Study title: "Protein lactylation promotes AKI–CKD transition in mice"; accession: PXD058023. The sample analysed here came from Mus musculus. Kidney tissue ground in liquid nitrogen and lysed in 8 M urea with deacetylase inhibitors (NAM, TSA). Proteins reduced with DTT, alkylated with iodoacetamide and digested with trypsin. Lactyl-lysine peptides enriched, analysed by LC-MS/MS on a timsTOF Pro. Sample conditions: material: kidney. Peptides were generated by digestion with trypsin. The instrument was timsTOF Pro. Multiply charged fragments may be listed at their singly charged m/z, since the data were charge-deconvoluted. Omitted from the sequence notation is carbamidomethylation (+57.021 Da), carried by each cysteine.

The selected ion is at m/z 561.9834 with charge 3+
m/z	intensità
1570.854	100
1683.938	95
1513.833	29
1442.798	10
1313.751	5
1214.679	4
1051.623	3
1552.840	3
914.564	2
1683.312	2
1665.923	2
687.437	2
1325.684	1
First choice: IGAEVYHNLK[+86.0368]NVIK (prob. 90%)
Interpreted peaks: y5 (687.437) | y7 (914.564) | y8 (1051.623) | y9 (1214.679) | y10 (1313.751) | b11 (1325.684) | y11 (1442.798) | y12 (1513.833) | y13-H2O (1552.840) | y13 (1570.854) | p (1683.938)